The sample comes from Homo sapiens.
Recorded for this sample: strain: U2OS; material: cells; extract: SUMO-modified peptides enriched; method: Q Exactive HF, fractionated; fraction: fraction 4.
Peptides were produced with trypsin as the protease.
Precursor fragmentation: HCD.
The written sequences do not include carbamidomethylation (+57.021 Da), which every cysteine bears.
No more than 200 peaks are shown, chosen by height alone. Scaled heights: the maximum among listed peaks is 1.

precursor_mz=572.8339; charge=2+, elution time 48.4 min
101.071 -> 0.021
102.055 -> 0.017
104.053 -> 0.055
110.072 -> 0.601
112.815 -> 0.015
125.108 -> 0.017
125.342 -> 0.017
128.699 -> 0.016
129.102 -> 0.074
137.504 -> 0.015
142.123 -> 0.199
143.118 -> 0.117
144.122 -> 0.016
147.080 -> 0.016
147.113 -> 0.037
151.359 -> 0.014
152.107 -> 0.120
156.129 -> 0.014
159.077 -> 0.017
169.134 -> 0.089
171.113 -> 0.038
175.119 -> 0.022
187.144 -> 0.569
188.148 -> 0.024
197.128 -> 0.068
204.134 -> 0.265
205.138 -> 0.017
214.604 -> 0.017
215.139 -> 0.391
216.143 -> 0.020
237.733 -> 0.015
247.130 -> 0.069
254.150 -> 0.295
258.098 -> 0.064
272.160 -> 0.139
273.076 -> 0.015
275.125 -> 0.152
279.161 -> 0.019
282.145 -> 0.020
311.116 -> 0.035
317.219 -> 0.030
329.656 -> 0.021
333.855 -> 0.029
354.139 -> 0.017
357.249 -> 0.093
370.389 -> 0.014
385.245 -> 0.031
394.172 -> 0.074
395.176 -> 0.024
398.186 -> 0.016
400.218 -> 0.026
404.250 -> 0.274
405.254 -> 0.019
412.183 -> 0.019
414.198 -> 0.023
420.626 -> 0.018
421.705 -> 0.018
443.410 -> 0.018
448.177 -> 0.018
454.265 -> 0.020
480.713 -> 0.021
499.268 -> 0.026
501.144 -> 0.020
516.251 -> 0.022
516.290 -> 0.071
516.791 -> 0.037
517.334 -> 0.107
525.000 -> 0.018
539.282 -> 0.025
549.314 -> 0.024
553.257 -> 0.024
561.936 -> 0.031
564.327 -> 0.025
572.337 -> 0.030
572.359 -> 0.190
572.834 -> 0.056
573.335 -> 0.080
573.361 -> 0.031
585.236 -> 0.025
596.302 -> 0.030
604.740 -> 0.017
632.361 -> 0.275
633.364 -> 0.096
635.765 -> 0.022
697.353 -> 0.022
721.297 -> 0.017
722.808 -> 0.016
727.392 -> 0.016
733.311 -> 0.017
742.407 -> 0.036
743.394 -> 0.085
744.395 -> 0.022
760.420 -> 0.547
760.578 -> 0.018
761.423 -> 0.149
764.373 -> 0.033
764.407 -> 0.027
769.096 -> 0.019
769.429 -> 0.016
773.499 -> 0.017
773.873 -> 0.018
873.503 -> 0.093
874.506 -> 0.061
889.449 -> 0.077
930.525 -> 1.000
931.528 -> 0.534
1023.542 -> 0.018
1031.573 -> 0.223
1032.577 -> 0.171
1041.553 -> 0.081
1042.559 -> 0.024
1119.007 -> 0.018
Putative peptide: LTGLQDISIGK, probability 0.99
Modified residues: none
Formula: C50H89N13O17
Calculated mass: 1143.6499 Da
Mass error: +2.9 ppm
Intensity explained: 67%
From protein: Zinc finger protein 445 (ZNF445, P59923)
Residues: 965-975
Organism: Homo sapiens
Measured neutral mass: 1143.653 Da
Identified fragments: 101.071 (Q immonium) | 129.102 (y1-H2O) | 143.118 (internal GL-CO) | 144.122 (internal GL-CO isotope) | 147.113 (y1) | 159.077 (internal TG) | 171.113 (internal GL) | 187.144 (a2) | 188.148 (a2 isotope) | 197.128 (b2-H2O) | 204.134 (y2) | 205.138 (y2 isotope) | 215.139 (b2) | 216.143 (b2 isotope) | 254.150 (b3-H2O) | 272.160 (b3) | 317.219 (y3) | 357.249 (a4) | 385.245 (b4) | 400.218 (internal TGLQ) | 404.250 (y4) | 405.254 (y4 isotope) | 414.198 (internal GLQD) | 516.290 (y10++) | 516.791 (y10++ isotope) | 517.334 (y5) | 572.834 (prec++) | 632.361 (y6) | 633.364 (y6 isotope) | 742.407 (y7-H2O) | 743.394 (y7-NH3) | 744.395 (y7-NH3 isotope) | 760.420 (y7) | 761.423 (y7 isotope) | 873.503 (y8) | 874.506 (y8 isotope) | 930.525 (y9) | 931.528 (y9 isotope) | 1031.573 (y10) | 1032.577 (y10 isotope)